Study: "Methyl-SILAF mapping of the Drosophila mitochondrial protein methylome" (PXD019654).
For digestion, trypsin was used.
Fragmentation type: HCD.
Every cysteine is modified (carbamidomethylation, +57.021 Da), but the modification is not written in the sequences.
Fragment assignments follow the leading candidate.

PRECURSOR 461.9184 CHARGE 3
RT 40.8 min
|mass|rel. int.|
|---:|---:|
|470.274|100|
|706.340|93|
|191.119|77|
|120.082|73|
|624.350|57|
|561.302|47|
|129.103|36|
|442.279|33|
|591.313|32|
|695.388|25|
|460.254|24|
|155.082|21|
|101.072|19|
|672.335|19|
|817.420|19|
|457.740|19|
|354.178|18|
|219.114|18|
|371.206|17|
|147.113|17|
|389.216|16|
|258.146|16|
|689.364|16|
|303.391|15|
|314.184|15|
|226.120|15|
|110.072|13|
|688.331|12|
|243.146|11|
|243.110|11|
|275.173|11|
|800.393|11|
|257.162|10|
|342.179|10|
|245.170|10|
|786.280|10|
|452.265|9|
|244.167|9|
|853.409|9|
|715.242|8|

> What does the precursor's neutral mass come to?
A neutral mass of 1382.733 Da follows from (m/z − 1.00728) × 3.

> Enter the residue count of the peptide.
Number of residues: 15.

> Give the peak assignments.
- b6, 470.274
- b8, 624.350
- y5, 561.302
- y1-H2O, 129.103
- a6, 442.279
- b9, 695.388
- y4, 460.254
- int(PG), 155.082
- Q immonium, 101.072
- y6-NH3, 672.335
- y8, 817.420
- y9^2+, 457.740
- b5-NH3, 354.178
- b5, 371.206
- y1, 147.113
- y3, 389.216
- y2-NH3, 258.146
- y6, 689.364
- b4, 314.184
- b3-NH3, 226.120
- b3, 243.146
- int(NQ), 243.110
- y2, 275.173
- y8-NH3, 800.393
- y2-H2O, 257.162
- b6-H2O, 452.265

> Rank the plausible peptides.
KGGAGVPGAQTANQK
Posterior probability: 99%
Other candidates: nothing close

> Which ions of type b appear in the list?
b3, b4, b5, b6, b8 and b9.

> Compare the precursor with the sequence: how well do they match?
From the calculated m/z, 461.9162, an error of +4.9 ppm follows.